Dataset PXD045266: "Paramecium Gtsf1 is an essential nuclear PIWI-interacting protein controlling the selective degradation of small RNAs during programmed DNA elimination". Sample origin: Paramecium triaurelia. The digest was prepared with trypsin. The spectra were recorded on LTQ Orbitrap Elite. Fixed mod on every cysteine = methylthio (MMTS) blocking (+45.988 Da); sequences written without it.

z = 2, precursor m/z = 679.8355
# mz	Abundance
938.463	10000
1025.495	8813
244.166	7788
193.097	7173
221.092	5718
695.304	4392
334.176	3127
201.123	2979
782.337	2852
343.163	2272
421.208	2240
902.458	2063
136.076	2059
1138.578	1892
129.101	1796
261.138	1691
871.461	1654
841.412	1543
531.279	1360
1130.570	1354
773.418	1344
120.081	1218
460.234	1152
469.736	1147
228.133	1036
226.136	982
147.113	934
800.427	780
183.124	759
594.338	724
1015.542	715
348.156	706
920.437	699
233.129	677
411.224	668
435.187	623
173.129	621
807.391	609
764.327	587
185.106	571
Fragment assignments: imm(F) 120.081; y1-18 129.101; imm(Y) 136.076; y1 147.113; internal-IS-28 173.129; a2 193.097; internal-IS 201.123; b2 221.092; y2 244.166; b3 334.176; internal-SPY 348.156; b4 421.208; internal-FATD 435.187; y8^2 469.736; y5 531.279; internal-PYFATD 695.304; y7 841.412; y8 938.463; y9 1025.495; y10 1138.578
Best match: GYISPYFATDPK (prob. 0.99)
Modified residues: none
Formula: C65H91N13O19
Calculated monoisotopic mass: 1357.6554 Da
Precursor error: +0.8 ppm
Bond coverage: 7 of 11
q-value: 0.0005